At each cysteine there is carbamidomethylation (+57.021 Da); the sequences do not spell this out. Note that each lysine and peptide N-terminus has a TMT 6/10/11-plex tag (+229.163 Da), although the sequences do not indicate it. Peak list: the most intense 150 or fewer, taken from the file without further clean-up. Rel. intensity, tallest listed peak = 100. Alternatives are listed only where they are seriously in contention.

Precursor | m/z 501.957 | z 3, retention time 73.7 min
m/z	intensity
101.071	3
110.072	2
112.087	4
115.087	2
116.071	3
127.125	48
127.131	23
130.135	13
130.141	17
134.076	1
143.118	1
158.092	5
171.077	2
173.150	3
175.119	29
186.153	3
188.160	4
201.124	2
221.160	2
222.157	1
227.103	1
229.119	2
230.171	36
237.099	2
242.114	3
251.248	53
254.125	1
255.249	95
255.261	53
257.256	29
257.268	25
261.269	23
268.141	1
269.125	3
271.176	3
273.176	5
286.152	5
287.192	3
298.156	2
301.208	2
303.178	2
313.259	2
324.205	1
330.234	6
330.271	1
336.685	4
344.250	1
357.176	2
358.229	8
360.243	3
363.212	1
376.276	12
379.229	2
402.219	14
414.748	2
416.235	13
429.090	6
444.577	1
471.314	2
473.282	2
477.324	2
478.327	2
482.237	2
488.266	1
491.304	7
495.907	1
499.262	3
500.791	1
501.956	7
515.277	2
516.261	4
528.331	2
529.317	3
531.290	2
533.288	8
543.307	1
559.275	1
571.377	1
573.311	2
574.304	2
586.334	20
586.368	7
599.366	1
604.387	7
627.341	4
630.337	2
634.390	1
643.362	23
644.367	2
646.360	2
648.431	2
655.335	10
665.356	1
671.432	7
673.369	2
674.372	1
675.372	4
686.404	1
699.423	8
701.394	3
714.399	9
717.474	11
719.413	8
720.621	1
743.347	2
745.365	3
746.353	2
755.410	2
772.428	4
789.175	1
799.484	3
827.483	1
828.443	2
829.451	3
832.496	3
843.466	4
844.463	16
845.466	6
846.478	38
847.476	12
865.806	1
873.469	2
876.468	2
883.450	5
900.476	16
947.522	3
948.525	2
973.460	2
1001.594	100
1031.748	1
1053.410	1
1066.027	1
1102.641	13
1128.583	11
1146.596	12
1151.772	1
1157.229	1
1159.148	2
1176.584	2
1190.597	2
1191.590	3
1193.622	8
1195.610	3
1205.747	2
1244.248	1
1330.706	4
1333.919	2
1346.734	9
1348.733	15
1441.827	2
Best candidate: GDNRLDLDK
Certainty: strong, 90%
Alternative assignments: n/a
Molecular formula: C58[13C]8H112N16[15N]2O21; Calculated monoisotopic mass: 1502.8459 Da; Intensity explained: 24%; Backbone bonds with an ion: 8 of 8; From protein: Isoleucine--tRNA ligase cytoplasmic ubiquitin-like domain-containing protein (A0A3Q2DHZ2); Location: 212-220
Interpreted peaks: [(376.28, "y(1)"), (491.30, "y(2)"), (604.39, "y(3)"), (719.41, "y(4)"), (832.50, "y(5)"), (1102.64, "y(7)"), (287.19, "b(1)"), (402.22, "b(2)"), (516.26, "b(3)"), (336.69, "b(4)(2+)"), (900.48, "b(6)"), (1128.58, "b(8)"), (543.31, "y(7)-17(2+)"), (655.34, "b(4)-17"), (883.45, "b(6)-17"), (488.27, "a(3)"), (501.96, "prec(3+)"), (112.09, "imm(R-17)"), (230.17, "cleaved tag"), (127.13, "reporter ion"), (127.13, "reporter ion"), (130.14, "reporter ion"), (130.14, "reporter ion")]

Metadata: The material is from Cyprinodon variegatus. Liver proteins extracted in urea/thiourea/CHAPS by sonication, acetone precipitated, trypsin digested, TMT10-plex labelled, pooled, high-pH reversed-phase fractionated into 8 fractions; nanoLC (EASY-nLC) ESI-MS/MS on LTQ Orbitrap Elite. The sample: run type: fraction series; material: liver; sex: male; TMT mix: 5 ethinyl estradiol 100 ng/L pools and 5 solvent control (DMSO) pools; time: 7 days exposure. Enzymatic digestion was performed using trypsin. Data were collected on LTQ Orbitrap Elite.